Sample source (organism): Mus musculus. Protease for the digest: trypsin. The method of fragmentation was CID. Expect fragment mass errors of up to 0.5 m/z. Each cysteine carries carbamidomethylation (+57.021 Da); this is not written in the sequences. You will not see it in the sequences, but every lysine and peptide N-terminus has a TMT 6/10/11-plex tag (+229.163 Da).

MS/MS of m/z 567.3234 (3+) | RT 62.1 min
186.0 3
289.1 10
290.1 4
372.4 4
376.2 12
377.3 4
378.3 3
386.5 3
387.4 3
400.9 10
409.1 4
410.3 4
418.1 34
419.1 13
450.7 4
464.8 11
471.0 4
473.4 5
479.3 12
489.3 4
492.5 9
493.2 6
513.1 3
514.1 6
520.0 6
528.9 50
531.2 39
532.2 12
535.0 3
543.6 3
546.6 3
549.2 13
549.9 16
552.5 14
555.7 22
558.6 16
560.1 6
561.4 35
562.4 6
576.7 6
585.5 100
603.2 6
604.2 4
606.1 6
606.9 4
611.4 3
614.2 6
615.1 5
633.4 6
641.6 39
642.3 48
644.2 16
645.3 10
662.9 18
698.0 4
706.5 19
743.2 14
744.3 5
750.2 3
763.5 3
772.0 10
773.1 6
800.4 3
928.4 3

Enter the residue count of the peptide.
13 residues in total.

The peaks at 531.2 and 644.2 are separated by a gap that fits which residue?
The spacing comes out at 113.0. That corresponds to leucine or isoleucine (L/I), residue mass 113.1.

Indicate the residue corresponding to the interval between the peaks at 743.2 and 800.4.
The interval measures 57.2 and matches glycine (G), residue mass 57.0.

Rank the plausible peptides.
ALSLEGQQLIENR
Assignment confidence: 99%
Other candidates: none

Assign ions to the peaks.
- 289.1: y2
- 400.9: b6++ or y3-NH3
- 418.1: y3
- 419.1: y3 M+1
- 450.7: y7++
- 464.8: b7++
- 479.3: y8++
- 513.1: y4-H2O
- 514.1: y4-NH3
- 528.9: b8++
- 531.2: y4
- 532.2: y4 M+1
- 561.4: parent-H2O+++
- 585.5: b9++
- 614.2: b4
- 642.3: b10++
- 644.2: y5
- 706.5: b11++
- 743.2: b5
- 744.3: b5 M+1
- 763.5: b12++
- 800.4: b6
- 928.4: b7

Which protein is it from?
Guanine nucleotide exchange factor DBS (Mcf2l, Q64096), residues 410 to 422.

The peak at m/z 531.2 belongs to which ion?
At m/z 531.2 the ion is y4, which denotes the last 4 residues (IENR), charge 1+.

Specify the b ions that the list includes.
b4, b5, b6, b7, b8, b9, b10, b11 and b12.